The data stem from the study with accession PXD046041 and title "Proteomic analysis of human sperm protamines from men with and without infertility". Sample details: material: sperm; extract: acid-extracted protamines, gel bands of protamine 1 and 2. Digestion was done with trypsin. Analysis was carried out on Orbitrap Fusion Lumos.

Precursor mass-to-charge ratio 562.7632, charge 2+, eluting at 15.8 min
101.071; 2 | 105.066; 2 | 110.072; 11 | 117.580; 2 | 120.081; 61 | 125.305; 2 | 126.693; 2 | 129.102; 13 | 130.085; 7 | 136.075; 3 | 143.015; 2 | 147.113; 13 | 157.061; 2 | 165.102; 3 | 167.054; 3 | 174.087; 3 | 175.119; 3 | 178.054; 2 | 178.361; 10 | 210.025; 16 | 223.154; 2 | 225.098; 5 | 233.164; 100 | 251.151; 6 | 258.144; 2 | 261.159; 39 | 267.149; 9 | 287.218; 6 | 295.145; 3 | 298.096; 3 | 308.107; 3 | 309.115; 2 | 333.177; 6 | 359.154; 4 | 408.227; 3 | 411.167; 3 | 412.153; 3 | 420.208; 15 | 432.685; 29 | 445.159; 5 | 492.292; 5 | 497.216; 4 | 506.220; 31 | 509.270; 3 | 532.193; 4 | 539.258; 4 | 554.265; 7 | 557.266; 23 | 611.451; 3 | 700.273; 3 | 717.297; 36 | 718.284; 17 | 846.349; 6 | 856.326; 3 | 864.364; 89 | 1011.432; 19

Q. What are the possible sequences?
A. LFFC[Carbamidomethyl]HSGEK (prob. 99%)

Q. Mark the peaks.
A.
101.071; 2 [?] | 105.066; 2 [?] | 110.072; 11 [H immonium] | 117.580; 2 [?] | 120.081; 61 [F immonium] | 125.305; 2 [?] | 126.693; 2 [?] | 129.102; 13 [y1-H2O] | 130.085; 7 [y1-NH3] | 136.075; 3 [?] | 143.015; 2 [?] | 147.113; 13 [y1] | 157.061; 2 [?] | 165.102; 3 [?] | 167.054; 3 [?] | 174.087; 3 [?] | 175.119; 3 [?] | 178.054; 2 [?] | 178.361; 10 [?] | 210.025; 16 [?] | 223.154; 2 [?] | 225.098; 5 [internal-HS] | 233.164; 100 [a2] | 251.151; 6 [?] | 258.144; 2 [y2-H2O] | 261.159; 39 [b2] | 267.149; 9 [internal-FF-CO] | 287.218; 6 [?] | 295.145; 3 [internal-FF] | 298.096; 3 [internal-C[Carbamidomethyl]H] | 308.107; 3 [internal-FC[Carbamidomethyl]] | 309.115; 2 [?] | 333.177; 6 [y3] | 359.154; 4 [y6++] | 408.227; 3 [b3] | 411.167; 3 [?] | 412.153; 3 [?] | 420.208; 15 [y4] | 432.685; 29 [y7++] | 445.159; 5 [?] | 492.292; 5 [?] | 497.216; 4 [y8-H2O++] | 506.220; 31 [y8++] | 509.270; 3 [?] | 532.193; 4 [internal-FC[Carbamidomethyl]HS] | 539.258; 4 [y5-H2O] | 554.265; 7 [?] | 557.266; 23 [y5] | 611.451; 3 [?] | 700.273; 3 [y6-NH3] | 717.297; 36 [y6] | 718.284; 17 [?] | 846.349; 6 [y7-H2O] | 856.326; 3 [?] | 864.364; 89 [y7] | 1011.432; 19 [y8]

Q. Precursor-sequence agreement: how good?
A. A theoretical m/z of 562.7633 puts the error at -0.2 ppm.

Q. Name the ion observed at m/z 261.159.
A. You are looking at b2 at m/z 261.159, which corresponds to the first 2 residues (LF), charge 1+.

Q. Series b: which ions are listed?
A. b2 and b3.

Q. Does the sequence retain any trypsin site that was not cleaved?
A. Missed cleavages: none.